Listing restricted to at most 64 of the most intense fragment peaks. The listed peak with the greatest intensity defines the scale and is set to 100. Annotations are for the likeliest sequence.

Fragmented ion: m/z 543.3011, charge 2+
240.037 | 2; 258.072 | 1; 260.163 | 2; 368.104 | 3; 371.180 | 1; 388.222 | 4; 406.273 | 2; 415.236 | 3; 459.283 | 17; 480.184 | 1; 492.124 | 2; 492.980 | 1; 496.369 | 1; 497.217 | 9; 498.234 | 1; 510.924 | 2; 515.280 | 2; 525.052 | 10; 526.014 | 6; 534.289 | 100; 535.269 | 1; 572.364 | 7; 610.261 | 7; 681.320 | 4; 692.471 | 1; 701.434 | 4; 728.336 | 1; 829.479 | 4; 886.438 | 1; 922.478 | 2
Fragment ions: 534.289 parent-H2O^2, 459.283 y4, 610.261 b5-NH3, 572.364 y5, 701.434 y6, 681.320 b6-NH3, 829.479 y7, 415.236 y7^2, 922.478 b8-NH3
Candidate peptides:
1. QQQEIAQLK: strong, 85%
Modifications: none
Chemical formula: C46H80N14O16
Theoretical neutral mass: 1084.5877 Da
Intensity explained: 73%
Bonds covered: 4 of 8
Taxon: Butyrivibrio fibrisolvens
Residues the ladder does not order: A6-K9

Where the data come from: Proteins were subjected to digestion with trypsin. Fragmentation | CID.